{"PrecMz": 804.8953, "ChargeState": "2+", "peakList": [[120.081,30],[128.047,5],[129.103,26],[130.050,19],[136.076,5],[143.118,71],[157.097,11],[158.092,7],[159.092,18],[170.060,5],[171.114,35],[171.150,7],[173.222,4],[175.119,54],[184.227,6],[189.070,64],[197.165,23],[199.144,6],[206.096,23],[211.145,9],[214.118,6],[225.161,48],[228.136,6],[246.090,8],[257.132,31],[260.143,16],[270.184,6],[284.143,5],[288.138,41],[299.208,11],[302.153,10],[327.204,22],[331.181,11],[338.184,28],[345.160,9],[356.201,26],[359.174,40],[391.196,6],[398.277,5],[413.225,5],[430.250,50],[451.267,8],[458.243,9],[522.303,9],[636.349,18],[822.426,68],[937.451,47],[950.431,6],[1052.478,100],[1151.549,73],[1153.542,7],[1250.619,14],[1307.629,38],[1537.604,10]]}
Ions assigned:
175.119: y1 +R
338.184: y2 +Y
451.267: y3 +L
522.303: y4 +A
636.349: y5 +N
822.426: y6 +W
937.451: y7 +D
1052.478: y8 +D
1151.549: y9 +V
1250.619: y10 +V
1307.629: y11 +G
171.114: b2 +GL
302.153: b3 +M
359.174: b4 +G
458.243: b5 +V
158.092: y1-NH3
284.143: b3-H2O
143.118: a2
331.181: a4
430.250: a5
129.103: internal GV-CO
157.097: internal GV
171.150: internal VV-CO
189.070: internal MG
199.144: internal VV
288.138: internal MGV
136.076: immonium Y
159.092: immonium W
Candidate sequences:
1. GLMGVVDDWNALYR, 99%
PTMs: none | Matched intensity: 71% | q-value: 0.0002 | Species: Sordaria macrospora | Measured neutral mass: 1607.776 Da

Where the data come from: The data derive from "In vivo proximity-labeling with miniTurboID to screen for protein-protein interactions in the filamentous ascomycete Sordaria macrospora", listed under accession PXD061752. The sample under study is from Sordaria macrospora. Proximity labeling (BioID) with a smaller miniTurboID biotin ligase was tested in the filamentous fungus Sordaria macrospora, using the STRIPAK interactor SCI1 as bait. Strains expressing SCI1-TurboID, SCI1-miniTurboID (complementing a sci1 deletion) or free TurboID (control) were grown in three biological replicates, and biotinylated proteins were enriched and identified by label-free LC-MS. Sample details: material: mycelium, biotin affinity-enriched proteins; medium: Biomalt maize medium. Proteolysis was carried out with trypsin. Run on Q Exactive HF. Peaks come from MaxQuant's processed lists, in which most multiply charged fragments are given as 1+.